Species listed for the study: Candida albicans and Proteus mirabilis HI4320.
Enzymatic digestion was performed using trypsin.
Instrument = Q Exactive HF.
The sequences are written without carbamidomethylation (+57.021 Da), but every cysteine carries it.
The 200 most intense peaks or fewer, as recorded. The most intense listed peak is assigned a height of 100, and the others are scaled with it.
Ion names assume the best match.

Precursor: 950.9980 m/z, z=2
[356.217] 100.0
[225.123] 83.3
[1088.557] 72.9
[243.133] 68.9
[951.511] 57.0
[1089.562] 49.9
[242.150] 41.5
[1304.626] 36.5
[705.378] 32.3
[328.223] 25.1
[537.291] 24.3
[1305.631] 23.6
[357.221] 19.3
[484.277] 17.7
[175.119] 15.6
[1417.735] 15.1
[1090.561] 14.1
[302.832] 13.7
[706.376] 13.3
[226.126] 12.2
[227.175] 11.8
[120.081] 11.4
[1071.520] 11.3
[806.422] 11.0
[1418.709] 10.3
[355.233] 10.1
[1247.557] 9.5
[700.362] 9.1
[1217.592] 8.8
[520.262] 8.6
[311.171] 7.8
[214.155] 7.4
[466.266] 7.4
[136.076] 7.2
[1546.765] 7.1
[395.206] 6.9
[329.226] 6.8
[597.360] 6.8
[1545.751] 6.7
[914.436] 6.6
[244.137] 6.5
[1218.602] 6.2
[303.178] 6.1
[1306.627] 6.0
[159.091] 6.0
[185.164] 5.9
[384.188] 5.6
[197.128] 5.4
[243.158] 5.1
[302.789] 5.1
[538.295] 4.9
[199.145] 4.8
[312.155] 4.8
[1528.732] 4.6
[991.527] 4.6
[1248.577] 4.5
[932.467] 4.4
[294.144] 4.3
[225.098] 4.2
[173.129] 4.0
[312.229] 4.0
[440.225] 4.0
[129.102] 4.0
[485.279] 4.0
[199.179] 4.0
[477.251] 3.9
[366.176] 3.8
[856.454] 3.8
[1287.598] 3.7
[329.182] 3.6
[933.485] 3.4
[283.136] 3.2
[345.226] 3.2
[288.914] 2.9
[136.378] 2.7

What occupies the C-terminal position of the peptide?
Arginine, i.e. R.

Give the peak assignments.
175.119 (y1 +R), 303.178 (y2 +Q), 537.291 (y4 +PH), 705.378 (y6 +PA), 806.422 (y7 +T), 1088.557 (y10 +PGQ), 1217.592 (y11 +E), 1304.626 (y12 +S), 1417.735 (y13 +I), 1545.751 (y14 +Q), 243.133 (b2 +(+42.01)-SL), 356.217 (b3 +L), 484.277 (b4 +Q), 597.360 (b5 +I), 520.262 (y4-NH3), 1071.520 (y10-NH3), 1287.598 (y12-NH3), 700.362 (y13-H2O^2+), 1528.732 (y14-NH3), 225.123 (b2-H2O), 466.266 (b4-H2O), 328.223 (a3), 199.179 (internal-LL-CO), 214.155 (internal-LQ-CO), 227.175 (internal-LL), 242.150 (internal-LQ), 311.171 (internal-QIS-H2O), 329.182 (internal-QIS), 355.233 (internal-LLQ), 384.188 (internal-PGQT), 226.126 (b2-H2O isotope), 244.137 (b2 isotope), 329.226 (a3 isotope), 357.221 (b3 isotope), 485.279 (b4 isotope), 538.295 (y4 isotope), 706.376 (y6 isotope), 1089.562 (y10 isotope), 1090.561 (y10 2nd isotope), 1218.602 (y11 isotope), 1305.631 (y12 isotope), 1306.627 (y12 2nd isotope), 1546.765 (y14 isotope)

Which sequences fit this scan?
(+42.01)-SLLQISEPGQTPAPHQR [high]